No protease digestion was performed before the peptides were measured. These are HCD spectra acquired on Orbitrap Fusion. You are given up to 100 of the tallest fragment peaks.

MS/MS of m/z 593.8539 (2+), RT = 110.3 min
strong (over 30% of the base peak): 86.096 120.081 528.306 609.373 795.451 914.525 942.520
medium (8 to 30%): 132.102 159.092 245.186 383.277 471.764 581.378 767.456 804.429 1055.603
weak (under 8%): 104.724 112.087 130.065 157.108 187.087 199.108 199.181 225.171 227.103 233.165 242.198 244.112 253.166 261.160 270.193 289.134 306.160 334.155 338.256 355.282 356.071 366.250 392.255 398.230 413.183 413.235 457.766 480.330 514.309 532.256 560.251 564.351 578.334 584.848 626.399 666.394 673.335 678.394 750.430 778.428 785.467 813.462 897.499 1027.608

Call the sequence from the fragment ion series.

The neutral mass is 1185.693 Da for the 2+ precursor at m/z 593.8539.

Start at 19.018 (water plus a proton) and follow the y series from the C-terminus:
y1 132.102: +113.084 = L/I
y2 245.186: +113.084 = L/I
y3 392.255: +147.069 = F
y4 578.334: +186.079 = W
y6 804.429: +226.095 = a gap consistent with E + P
Whole peptide (MH+) minus the last y ion: 382.27 = an unresolved gap

Reading the b ions from the N-terminus, with a proton (1.007) as the start:
b2 270.193: +269.186 = a gap consistent with L/I + R
b3 383.277: +113.084 = L/I
b4 480.330: +97.053 = P
b5 609.373: +129.043 = E
b6 795.451: +186.078 = W
b7 942.520: +147.069 = F
b8 1055.603: +113.083 = L/I
Gap between the last b ion and the whole peptide (MH+, less water): 113.09 = L/I

What the steps support is [269.186 Da]LPEWFLL; they leave the rest open. Each L may be isoleucine.

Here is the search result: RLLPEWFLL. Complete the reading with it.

269.186 = RL (calculated 269.185)
The whole peptide comes to 1185.691 Da, against 1185.693 measured.

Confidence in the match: high, 99%
Interpreted peaks: 942.52 b7; 528.31 b8^2; 795.45 b6; 609.37 b5; 120.08 imm(F); 914.53 a7; 86.10 imm(L/I); 471.76 b7^2; 245.19 y2; 383.28 b3; 1055.60 b8; 159.09 imm(W); 767.46 a6; 581.38 a5; 132.10 y1; 804.43 y6; 584.85 p-H2O^2; 1027.61 a8; 355.28 a3; 398.23 b6^2; 233.17 int. FL-CO; 227.10 int. PE; 392.26 y3; 261.16 int. FL; 413.18 int. PEW; 253.17 b2-NH3; 366.25 b3-NH3; 270.19 b2; 306.16 int. WF-CO; 578.33 y4; 199.11 int. PE-CO; 334.16 int. WF; 673.34 int. PEWFL; 242.20 a2; 560.25 int. PEWF; 778.43 b6-NH3; 112.09 imm(R-NH3); 480.33 b4